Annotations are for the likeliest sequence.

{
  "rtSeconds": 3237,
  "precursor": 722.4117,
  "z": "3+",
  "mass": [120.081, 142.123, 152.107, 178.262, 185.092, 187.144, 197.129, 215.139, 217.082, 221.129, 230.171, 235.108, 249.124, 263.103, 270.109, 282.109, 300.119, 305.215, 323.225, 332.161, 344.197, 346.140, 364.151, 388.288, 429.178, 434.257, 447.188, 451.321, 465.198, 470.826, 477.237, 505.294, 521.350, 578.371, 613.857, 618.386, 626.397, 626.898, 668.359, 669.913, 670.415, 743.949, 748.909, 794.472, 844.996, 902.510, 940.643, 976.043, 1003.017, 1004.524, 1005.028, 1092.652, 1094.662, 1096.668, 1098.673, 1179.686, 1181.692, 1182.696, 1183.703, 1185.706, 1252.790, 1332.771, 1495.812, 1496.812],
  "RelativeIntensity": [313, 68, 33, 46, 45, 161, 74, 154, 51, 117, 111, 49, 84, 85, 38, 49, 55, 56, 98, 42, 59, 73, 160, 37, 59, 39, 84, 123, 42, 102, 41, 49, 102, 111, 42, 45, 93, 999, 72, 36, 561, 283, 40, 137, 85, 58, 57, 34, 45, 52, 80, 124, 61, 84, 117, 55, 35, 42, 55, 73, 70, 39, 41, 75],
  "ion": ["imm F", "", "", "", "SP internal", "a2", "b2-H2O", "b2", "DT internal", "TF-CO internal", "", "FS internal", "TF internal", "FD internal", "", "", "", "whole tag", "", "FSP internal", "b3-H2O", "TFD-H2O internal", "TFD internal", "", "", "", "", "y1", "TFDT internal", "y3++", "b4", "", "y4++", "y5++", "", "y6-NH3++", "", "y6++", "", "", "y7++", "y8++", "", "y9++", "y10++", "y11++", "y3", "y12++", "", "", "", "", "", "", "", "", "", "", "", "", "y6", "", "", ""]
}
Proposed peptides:
#1 LTFDTTFSPNTGK(tmtpro)K(tmtpro)	99%
Elemental formula: C86[13C]14H159N19[15N]4O29 | Calculated monoisotopic mass: 2164.2025 Da | Mass error: +5.0 ppm | Matched intensity: 68% | Protein: Non-selective voltage-gated ion channel VDAC2 (Vdac2, Q60930) | Residues: 109-122 | Taxon: Mus musculus | Measured neutral mass: 2164.213 Da | Residues whose order the peaks leave open: L1-T2, G12-K13

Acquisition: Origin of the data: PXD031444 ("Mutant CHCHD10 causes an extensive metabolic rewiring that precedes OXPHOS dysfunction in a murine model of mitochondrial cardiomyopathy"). Material from Mus musculus was analysed. Experimental condition: material: heart. Enzyme used for proteolysis: trypsin. The spectra come from Orbitrap Fusion Lumos, and fragmentation was by HCD.